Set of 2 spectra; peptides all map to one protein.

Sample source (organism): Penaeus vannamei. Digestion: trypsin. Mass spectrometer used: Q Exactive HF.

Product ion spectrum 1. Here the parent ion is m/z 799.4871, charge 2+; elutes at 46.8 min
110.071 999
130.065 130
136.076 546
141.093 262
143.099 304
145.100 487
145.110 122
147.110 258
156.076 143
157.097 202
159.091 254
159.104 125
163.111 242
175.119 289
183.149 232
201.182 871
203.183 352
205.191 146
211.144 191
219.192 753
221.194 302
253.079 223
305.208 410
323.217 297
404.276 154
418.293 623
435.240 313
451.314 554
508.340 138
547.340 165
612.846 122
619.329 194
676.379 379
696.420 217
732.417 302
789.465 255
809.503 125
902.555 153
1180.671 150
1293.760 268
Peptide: [iTRAQ8plex]-IEEIISTGK[iTRAQ8plex] - 99%
Assigned peaks: 418.293 b1+, 451.314 y1+, 508.340 y2+, 547.340 b2+, 676.379 b3+, 696.420 y4+, 789.465 b4+, 809.503 y5+, 902.555 b5+, 1180.671 y8+

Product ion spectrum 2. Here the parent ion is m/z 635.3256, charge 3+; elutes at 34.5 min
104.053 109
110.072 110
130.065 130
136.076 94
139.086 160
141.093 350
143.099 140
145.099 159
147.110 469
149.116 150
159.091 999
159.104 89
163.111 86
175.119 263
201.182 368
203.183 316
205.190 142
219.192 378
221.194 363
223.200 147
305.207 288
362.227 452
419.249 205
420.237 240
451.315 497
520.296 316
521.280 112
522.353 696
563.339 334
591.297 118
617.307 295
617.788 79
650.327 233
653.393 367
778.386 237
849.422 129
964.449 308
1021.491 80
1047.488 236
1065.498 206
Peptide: [iTRAQ8plex]-DTEQADTWMAK[iTRAQ8plex] - 99%
Assigned peaks: 104.053 Imm-M, 159.091 Imm-W, 420.237 b1+, 451.315 y1+, 521.280 b2+, 522.353 y2+, 650.327 b3+, 653.393 y3+, 778.386 b4+, 849.422 b5+, 964.449 b6+, 1047.488 b7-H2O+, 1065.498 b7+

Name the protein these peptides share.
Spectrin alpha chain (C7M84_018870, A0A3R7LUE4).